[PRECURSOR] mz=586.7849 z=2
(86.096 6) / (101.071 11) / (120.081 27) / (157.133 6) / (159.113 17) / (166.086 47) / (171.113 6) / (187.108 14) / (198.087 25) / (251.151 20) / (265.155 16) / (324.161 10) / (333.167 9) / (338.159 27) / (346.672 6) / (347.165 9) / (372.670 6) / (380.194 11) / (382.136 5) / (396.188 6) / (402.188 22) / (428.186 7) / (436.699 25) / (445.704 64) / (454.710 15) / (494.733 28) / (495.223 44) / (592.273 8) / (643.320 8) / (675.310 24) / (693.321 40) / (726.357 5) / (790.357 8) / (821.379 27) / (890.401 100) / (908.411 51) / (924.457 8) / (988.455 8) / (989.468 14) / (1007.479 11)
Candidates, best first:
1) LHEDPTQSVF (0.99)
Chemical formula: C52H77N13O18; Theoretical neutral mass: 1171.5510 Da; Mass error: +3.7 ppm; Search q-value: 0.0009; Precursor neutral mass: 1171.555 Da; Specificity: one end was not made by the enzyme
Fragment annotation: 86.10 [imm(L/I)] | 101.07 [imm(Q)] | 120.08 [imm(F)] | 159.11 [SV-CO internal] | 166.09 [y1] | 187.11 [SV internal] | 251.15 [b2] | 265.16 [y2] | 338.16 [b6-H2O++] | 347.17 [b6++] | 380.19 [b3] | 382.14 [HED internal] | 402.19 [b7-H2O++] | 445.70 [b8-H2O++] | 454.71 [b8++] | 495.22 [b4] | 592.27 [b5] | 675.31 [b6-H2O] | 693.32 [b6] | 821.38 [b7] | 890.40 [b8-H2O] | 908.41 [b8] | 989.47 [b9-H2O] | 1007.48 [b9]

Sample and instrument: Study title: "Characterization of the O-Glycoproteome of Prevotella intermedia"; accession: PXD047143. Sample origin: Prevotella intermedia ATCC 25611 = DSM 20706. Conditions of this sample: strain: ATCC 25611. Peptides were generated by digestion with trypsin. Source instrument: Orbitrap Fusion Lumos.